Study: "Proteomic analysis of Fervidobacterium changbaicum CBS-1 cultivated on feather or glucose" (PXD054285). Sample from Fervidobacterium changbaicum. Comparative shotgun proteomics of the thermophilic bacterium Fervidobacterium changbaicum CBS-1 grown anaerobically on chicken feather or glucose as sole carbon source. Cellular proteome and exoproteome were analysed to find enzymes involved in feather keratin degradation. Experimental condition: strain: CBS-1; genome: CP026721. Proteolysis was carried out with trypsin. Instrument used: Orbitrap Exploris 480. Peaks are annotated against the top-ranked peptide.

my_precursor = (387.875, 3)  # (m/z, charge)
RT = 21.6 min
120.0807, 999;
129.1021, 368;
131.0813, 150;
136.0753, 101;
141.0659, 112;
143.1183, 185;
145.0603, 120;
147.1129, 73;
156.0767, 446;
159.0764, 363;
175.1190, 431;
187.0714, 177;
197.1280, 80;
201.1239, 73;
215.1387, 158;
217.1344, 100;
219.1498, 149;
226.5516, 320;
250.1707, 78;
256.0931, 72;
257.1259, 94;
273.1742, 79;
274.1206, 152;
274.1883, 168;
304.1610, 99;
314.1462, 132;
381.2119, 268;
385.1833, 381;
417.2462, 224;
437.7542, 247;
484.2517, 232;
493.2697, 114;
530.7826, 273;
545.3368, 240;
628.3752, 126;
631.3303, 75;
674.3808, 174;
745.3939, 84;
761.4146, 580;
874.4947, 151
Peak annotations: 131.0813 = a2 | 141.0659 = b2-H2O | 159.0764 = b2 | 175.1190 = y1 | 187.0714 = GE internal | 201.1239 = IS internal | 273.1742 = y4 2+ | 304.1610 = y2 | 381.2119 = y6 2+ | 417.2462 = y3 | 437.7542 = y7 2+ | 493.2697 = y8-H2O 2+ | 530.7826 = y9 2+ | 545.3368 = y4 | 674.3808 = y5 | 761.4146 = y6 | 874.4947 = y7
Putative peptide: TGEISEKLER
Chance of being right: 99%
Other contenders: none in contention
Modified residues: none; Calculated mass: 1160.6037 Da; Intensity explained: 44%; Cleavages seen: 9 of 9; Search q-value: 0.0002; Protein: Small ribosomal subunit biogenesis GTPase RsgA (rsgA, A0ABX5QT03); Taxon: Fervidobacterium changbaicum; Measured neutral mass: 1160.603 Da